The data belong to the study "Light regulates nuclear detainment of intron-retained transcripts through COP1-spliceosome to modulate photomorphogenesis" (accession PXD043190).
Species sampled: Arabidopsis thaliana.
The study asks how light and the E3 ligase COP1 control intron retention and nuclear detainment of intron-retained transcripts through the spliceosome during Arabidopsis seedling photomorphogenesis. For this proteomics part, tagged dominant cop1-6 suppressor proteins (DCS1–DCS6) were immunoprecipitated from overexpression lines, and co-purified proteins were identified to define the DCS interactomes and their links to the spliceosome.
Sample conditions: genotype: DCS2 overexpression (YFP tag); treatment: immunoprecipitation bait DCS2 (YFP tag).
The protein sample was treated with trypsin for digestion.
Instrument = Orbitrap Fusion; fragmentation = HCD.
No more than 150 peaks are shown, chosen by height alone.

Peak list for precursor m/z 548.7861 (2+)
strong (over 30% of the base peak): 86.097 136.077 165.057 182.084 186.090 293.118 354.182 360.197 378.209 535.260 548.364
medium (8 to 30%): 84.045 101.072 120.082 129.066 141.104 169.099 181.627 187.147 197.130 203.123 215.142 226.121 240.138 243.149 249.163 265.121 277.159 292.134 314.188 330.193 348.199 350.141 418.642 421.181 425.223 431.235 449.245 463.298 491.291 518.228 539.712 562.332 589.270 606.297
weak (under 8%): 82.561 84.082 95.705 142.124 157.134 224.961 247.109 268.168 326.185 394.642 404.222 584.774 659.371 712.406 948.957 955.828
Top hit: ITYIAPAGQY
Match probability: 99%
Theoretical neutral mass: 1095.5601 Da; Matched intensity: 74%; Bond coverage: 5 of 9; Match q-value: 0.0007; Precursor neutral mass: 1095.558 Da; Peptide ends: one end was not made by the enzyme; Stretches of unproven order: I1-T2, P6-Q9
Identified fragments:
182.08  y_1
535.26  y_5
606.30  y_6
215.14  b_2
378.21  b_3
491.29  b_4
562.33  b_5
292.13  y_2-18
293.12  y_2-17
350.14  y_3-17
421.18  y_4-17
518.23  y_5-17
589.27  y_6-17
197.13  b_2-18
360.20  b_3-18
712.41  b_7-18
187.15  a_2
463.30  a_4
129.07  AG internal
141.10  AP-28 internal
169.10  AP internal
186.09  GQ internal
226.12  PAG internal
240.14  APA internal
247.11  TY-18 internal
249.16  YI-28 internal
265.12  TY internal
277.16  YI internal
348.20  YIA internal
354.18  PAGQ internal
449.25  TYIA internal
84.05  immonium Q-17
86.10  immonium L/I
101.07  immonium Q
136.08  immonium Y